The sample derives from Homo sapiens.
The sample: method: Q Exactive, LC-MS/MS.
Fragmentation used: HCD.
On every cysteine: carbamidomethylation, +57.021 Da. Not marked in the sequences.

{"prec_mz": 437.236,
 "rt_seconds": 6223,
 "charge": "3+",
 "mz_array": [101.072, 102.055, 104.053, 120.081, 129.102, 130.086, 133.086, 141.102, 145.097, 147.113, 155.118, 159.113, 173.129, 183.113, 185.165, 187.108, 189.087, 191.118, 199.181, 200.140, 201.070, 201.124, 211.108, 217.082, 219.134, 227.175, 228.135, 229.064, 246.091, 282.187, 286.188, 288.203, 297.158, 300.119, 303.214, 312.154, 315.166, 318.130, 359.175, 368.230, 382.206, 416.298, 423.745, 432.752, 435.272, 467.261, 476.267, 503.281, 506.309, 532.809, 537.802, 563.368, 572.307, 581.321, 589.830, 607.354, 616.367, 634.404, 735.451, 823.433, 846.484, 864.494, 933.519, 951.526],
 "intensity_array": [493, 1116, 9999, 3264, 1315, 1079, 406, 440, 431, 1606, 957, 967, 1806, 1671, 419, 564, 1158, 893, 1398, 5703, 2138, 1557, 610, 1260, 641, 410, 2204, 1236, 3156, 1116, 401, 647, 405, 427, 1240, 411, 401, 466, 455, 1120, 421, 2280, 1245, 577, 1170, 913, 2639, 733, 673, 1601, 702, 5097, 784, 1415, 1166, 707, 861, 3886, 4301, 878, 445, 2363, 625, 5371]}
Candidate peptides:
1. MNLSETAFIRK (very strong, 99%)
Formula: C57H96N16O17S
Explained intensity: 81%
Protein: Phenazine biosynthesis-like domain-containing protein (PBLD, P30039)
Residues: 42-52
Taxon: Homo sapiens
Residues the ladder does not order: none
Matched peaks: 102.055 immonium E | 104.053 immonium M | 120.081 immonium F | 129.102 y1-H2O | 130.086 y1-NH3 | 147.113 y1 | 173.129 internal LS-CO | 183.113 internal LS-H2O | 189.087 internal SE-CO | 200.140 y3-NH3²⁺ | 201.124 internal LS | 217.082 internal SE | 228.135 internal NL | 229.064 b2-NH3 | 246.091 b2 | 282.187 y4²⁺ | 286.188 y2-NH3 | 297.158 internal NLS-H2O | 300.119 internal SET-H2O | 303.214 y2 | 315.166 internal NLS | 318.130 internal SET | 359.175 b3 | 368.230 y6²⁺ | 416.298 y3 | 423.745 y7-H2O²⁺ | 432.752 y7²⁺ | 467.261 y8-H2O²⁺ | 476.267 y8²⁺ | 532.809 y9²⁺ | 563.368 y4 | 581.321 y10-NH3²⁺ | 589.830 y10²⁺ | 634.404 y5 | 735.451 y6 | 846.484 y7-H2O | 864.494 y7 | 933.519 y8-H2O | 951.526 y8